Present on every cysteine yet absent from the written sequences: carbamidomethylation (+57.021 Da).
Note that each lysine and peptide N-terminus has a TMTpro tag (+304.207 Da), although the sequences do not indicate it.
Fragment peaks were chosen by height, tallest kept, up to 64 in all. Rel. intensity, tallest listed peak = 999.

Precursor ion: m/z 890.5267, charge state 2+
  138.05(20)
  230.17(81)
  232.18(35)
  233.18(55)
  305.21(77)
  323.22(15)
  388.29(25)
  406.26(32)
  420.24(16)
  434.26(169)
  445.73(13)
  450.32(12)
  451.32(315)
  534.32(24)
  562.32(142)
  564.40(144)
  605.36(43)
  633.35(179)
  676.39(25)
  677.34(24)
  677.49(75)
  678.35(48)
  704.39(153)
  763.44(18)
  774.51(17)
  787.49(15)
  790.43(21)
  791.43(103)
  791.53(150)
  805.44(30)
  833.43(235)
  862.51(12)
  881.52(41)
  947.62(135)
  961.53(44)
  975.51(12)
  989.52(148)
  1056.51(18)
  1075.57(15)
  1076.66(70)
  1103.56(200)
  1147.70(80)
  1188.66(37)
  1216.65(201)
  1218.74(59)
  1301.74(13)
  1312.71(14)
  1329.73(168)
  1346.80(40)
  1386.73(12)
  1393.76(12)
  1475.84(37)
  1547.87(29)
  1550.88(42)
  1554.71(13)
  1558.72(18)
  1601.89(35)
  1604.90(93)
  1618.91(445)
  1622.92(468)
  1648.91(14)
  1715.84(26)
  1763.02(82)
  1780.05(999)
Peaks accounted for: y1 +K (451.32); y2 +I (564.40); y3 +L (677.49); y4 +N (791.53); y6 +GV (947.62); y7 +E (1076.66); y8 +A (1147.70); y9 +A (1218.74); y10 +Q (1346.80); b1 +E (434.26); b2 +Q (562.32); b3 +A (633.35); b4 +A (704.39); b5 +E (833.43); b7 +GV (989.52); b8 +N (1103.56); b9 +L (1216.65); b10 +I (1329.73); y4-17 (774.51); b10-17 (1312.71); a1 (406.26); a2 (534.32); a3 (605.36); a4 (676.39); a5 (805.44); a7 (961.53); a8 (1075.57); a9 (1188.66); a10 (1301.74); p-18^2 (881.52); p (1780.05); intact tag (305.21)
Top candidate: EQAAEGVNLIK
How sure: almost certain
Monoisotopic mass: 1779.0387 Da
Share of listed intensity explained: 69%
Protein match: Mitochondrial ribosomal protein S22 (Mrps22, Q0D2L2)
Organism: Rattus norvegicus

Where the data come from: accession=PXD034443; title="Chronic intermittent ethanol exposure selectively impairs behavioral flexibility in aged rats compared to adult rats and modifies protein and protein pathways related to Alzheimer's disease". Taxonomy: Rattus norvegicus. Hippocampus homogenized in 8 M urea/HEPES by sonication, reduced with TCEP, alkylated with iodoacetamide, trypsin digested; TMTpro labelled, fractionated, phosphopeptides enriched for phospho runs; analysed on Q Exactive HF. Digestion: trypsin. Instrument used: Q Exactive HF.